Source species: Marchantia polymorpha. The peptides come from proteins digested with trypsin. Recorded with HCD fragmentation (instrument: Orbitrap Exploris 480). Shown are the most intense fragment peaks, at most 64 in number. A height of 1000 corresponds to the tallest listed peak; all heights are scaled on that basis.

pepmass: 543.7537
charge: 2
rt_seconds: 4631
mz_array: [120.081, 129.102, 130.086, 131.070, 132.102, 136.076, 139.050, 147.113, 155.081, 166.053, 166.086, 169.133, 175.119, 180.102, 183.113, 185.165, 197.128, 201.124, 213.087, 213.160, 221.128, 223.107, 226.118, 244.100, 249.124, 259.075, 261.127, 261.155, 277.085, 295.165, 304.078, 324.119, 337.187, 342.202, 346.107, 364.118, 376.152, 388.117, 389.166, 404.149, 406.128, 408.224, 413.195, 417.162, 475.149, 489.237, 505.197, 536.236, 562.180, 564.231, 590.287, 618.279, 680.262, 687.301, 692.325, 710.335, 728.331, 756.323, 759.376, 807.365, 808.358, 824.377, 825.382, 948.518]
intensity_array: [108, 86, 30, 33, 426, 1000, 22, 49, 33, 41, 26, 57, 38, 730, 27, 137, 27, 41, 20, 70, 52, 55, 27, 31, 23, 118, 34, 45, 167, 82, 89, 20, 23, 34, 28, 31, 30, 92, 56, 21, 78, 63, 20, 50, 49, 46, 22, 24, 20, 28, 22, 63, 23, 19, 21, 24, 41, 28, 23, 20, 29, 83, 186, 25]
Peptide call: LVEM[Oxidation]ESSYL (prob. 99%)
Molecular formula: C47H75N9O18S | Monoisotopic mass: 1085.4951 Da | Peptide ends: one end was not made by the enzyme | Order taken from the database: L1-V2
Peak assignments:
  132.102 y1
  295.165 y2
  213.160 b2
  342.202 b3
  489.237 b4
  618.279 b5
  687.301 b6-18
  185.165 a2
  590.287 a5
  346.107 internal M[Oxidation]ES-18
  364.118 internal M[Oxidation]ES
  376.152 internal VEM[Oxidation]
  388.117 internal EM[Oxidation]E-18
  406.128 internal EM[Oxidation]E
  505.197 internal VEM[Oxidation]E
  136.076 imm(Y)